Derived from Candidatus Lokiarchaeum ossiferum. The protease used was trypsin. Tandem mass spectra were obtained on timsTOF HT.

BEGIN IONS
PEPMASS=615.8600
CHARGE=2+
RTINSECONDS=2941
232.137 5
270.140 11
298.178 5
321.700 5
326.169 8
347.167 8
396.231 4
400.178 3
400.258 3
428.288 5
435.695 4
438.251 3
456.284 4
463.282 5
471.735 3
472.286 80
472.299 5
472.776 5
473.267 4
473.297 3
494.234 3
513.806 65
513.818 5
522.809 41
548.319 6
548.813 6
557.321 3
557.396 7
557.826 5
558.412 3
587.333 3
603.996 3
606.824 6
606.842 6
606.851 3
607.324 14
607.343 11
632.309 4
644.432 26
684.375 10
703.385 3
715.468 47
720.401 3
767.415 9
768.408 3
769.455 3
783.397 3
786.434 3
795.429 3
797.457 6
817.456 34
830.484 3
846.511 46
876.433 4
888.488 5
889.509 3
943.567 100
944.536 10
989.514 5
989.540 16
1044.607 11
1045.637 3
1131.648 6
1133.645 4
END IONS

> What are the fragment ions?
* 557.396 = y5
* 644.432 = y6
* 715.468 = y7
* 846.511 = y8
* 943.567 = y9
* 472.286 = y9^2
* 1044.607 = y10
* 522.809 = y10^2
* 1131.648 = y11
* 463.282 = y9-H2O^2
* 513.806 = y10-H2O^2
* 557.321 = y11-H2O^2
* 270.140 = b3-H2O
* 606.851 = p-H2O^2
* 607.343 = p-NH3^2

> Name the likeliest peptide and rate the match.
#1 VSTPMASALLLK, 0.99

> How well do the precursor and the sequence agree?
Calculated m/z 615.8599 implies an error of +0.1 ppm.